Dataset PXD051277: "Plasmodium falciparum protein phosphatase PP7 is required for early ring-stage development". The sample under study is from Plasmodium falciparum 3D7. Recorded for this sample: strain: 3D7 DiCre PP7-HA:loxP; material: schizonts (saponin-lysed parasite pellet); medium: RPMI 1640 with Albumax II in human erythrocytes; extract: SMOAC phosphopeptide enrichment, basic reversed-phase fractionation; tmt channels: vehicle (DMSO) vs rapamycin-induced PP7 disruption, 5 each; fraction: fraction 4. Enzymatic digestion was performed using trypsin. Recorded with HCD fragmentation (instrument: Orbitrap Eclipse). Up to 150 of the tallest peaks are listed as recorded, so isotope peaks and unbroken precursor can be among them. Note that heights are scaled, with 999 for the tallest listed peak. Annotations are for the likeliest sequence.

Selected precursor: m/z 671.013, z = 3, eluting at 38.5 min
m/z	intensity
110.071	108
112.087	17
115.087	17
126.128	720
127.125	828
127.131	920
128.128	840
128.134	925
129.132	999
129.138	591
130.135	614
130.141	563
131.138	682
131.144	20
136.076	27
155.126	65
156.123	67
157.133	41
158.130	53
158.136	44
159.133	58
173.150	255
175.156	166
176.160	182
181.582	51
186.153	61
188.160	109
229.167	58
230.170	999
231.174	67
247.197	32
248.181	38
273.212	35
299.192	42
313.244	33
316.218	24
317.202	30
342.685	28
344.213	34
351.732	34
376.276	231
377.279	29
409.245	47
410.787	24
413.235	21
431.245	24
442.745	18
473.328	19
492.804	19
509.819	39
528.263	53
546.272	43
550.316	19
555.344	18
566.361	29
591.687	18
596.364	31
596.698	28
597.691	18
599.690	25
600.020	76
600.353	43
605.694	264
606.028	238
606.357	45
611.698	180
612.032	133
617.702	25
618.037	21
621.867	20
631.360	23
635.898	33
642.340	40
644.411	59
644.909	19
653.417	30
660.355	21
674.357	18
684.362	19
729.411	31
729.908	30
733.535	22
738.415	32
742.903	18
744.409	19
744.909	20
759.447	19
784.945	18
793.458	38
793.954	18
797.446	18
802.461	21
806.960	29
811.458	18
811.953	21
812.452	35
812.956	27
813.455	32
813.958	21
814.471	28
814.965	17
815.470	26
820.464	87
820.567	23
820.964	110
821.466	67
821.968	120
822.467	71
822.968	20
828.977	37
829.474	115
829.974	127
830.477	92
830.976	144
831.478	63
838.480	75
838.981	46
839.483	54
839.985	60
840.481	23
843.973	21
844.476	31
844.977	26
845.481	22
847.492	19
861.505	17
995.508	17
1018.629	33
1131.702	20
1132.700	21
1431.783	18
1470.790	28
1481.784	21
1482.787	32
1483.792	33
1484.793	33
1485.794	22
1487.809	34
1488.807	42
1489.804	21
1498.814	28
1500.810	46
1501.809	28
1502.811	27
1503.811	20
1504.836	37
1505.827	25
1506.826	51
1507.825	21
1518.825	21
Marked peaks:
376.28  y(1) +K[+229.1629]
733.54  y(2) +K[+229.1629]
820.57  y(3) +S
410.79  y(3)++
1500.81  y(8)
1018.63  y(5)-H3PO4
509.82  y(5)-H3PO4++
566.36  y(6)-H3PO4++
644.41  y(7)-H3PO4++
1483.79  y(8)-NH3
413.24  b(2)-H3PO4
528.26  b(3)-H3PO4
684.36  b(4)-H3PO4
342.69  b(4)-H3PO4++
797.45  b(5)-H3PO4
112.09  imm. R-NH3
230.17  cleaved tag
126.13  reporter
127.13  reporter
127.13  reporter
128.13  reporter
128.13  reporter
129.13  reporter
129.14  reporter
130.14  reporter
130.14  reporter
131.14  reporter
131.14  reporter
231.17  cleaved tag iso1
377.28  y(1) iso1
644.91  y(7)-H3PO4++ iso1
1484.79  y(8)-NH3 iso1
1485.79  y(8)-NH3 iso2
1501.81  y(8) iso1
1502.81  y(8) iso2
1503.81  y(8) iso3
Best match: [+229.1629]-S[+79.9663]NDRLS[+79.9663]ESK[+229.1629]K[+229.1629] [good]
Mods: a TMT 6/10/11-plex tag on the N-terminus, phosphorylation on S1, phosphorylation on S6, a TMT 6/10/11-plex tag on K9 and a TMT 6/10/11-plex tag on K10
Monoisotopic mass: 2010.0157 Da
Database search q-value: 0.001
Source protein: Serine/arginine-rich splicing factor 4 (PF3D7_1022400, Q8IJI0)
Order not shown by the fragments: S1-N2, D3-E7